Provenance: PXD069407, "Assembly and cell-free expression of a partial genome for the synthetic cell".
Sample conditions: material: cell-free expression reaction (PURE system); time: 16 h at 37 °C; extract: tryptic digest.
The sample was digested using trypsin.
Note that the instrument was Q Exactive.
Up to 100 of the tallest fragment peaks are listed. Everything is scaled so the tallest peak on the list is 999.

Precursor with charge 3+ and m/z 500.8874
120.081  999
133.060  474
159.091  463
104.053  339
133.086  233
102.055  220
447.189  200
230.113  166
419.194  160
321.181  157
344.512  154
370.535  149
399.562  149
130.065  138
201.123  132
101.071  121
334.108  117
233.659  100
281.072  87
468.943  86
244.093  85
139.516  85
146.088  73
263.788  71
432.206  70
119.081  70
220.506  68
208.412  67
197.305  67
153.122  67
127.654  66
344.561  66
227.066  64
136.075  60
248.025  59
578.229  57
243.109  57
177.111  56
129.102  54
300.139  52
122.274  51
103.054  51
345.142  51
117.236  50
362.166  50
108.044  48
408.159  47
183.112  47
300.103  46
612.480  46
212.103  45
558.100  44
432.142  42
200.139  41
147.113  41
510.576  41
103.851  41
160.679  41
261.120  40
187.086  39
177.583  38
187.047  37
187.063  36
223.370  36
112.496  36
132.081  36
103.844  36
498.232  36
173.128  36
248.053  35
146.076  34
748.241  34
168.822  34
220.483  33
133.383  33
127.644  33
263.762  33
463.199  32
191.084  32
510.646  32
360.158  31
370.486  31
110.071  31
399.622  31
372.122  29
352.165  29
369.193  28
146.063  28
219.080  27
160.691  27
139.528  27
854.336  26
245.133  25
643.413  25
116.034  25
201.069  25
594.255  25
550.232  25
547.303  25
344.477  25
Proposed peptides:
- MSDIMFEWVTQN (very high, 99%)
PTMs: none; Theoretical neutral mass: 1499.6425 Da; Share of listed intensity explained: 46%; Cleavages seen: 8 of 11; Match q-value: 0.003; Protein: CDP-diacylglycerol--serine O-phosphatidyltransferase PssA (pssA, P23830); Position in protein: 179-190; Observed mass: 1499.640 Da; Peptide ends: one end was not made by the enzyme; Order taken from the database: M1-S2, F6-E7, W8-V9
Peaks accounted for:
ion	m/z
y1	133.060
y2	261.120
y3	362.166
b2	219.080
b3	334.108
b4	447.189
b5	578.229
b7	854.336
y1-NH3	116.034
y2-H2O	243.109
y2-NH3	244.093
y3-NH3	345.142
b2-H2O	201.069
a2	191.084
a4	419.194
a5	550.232
internal DIM	360.158
internal MFE	408.159
internal FEW	463.199
immonium Q	101.071
immonium E	102.055
immonium M	104.053
immonium F	120.081
immonium W	159.091